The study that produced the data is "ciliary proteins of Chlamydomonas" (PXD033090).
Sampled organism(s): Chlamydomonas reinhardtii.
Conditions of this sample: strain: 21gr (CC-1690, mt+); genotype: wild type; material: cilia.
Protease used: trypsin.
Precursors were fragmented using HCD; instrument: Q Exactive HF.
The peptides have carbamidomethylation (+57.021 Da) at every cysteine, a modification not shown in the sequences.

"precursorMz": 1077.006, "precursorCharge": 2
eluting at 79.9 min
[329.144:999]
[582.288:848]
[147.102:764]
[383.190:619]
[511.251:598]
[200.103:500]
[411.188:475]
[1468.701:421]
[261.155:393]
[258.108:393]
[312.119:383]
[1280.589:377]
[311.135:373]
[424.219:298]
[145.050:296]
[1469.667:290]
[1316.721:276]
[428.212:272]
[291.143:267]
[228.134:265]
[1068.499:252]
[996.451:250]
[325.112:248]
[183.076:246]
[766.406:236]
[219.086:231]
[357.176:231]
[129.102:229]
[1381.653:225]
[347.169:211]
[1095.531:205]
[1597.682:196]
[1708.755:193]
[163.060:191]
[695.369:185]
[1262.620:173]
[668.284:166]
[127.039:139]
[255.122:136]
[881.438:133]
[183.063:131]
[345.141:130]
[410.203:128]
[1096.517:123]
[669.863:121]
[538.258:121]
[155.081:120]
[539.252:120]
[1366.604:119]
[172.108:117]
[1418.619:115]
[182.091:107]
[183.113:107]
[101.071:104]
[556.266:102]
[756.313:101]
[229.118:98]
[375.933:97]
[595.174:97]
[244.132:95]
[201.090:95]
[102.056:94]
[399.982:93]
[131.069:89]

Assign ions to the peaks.
261.155 y2 +NK | 424.219 y3 +Y | 511.251 y4 +S | 582.288 y5 +A | 695.369 y6 +I | 766.406 y7 +A | 881.438 y8 +D | 996.451 y9 +D | 1095.531 y10 +V | 1280.589 y12 +GQ | 1381.653 y13 +T | 1468.701 y14 +S | 200.103 b2 +QA | 329.144 b3 +E | 428.212 b4 +V | 556.266 b5 +Q | 129.102 y1-H2O | 244.132 y2-NH3 | 1708.755 y16-NH3 | 182.091 b2-H2O | 183.076 b2-NH3 | 311.135 b3-H2O | 312.119 b3-NH3 | 410.203 b4-H2O | 411.188 b4-NH3 | 538.258 b5-H2O | 539.252 b5-NH3 | 668.284 b6-NH3 | 101.071 a1 | 172.108 a2 | 1068.499 precursor-NH3++ | 228.134 int. VQ | 229.118 int. EV | 258.108 int. QE | 345.141 int. QES | 357.176 int. EVQ | 102.056 Imm-E

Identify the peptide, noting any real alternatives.
QAEVQESTGQVDDAIASYNK - almost certain, 99%

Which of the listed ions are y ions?
y2, y3, y4, y5, y6, y7, y8, y9, y10, y12, y13 and y14.

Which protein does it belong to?
Tetratricopeptide repeat protein 29 (p44, A9ZPM1), residues 228 to 247.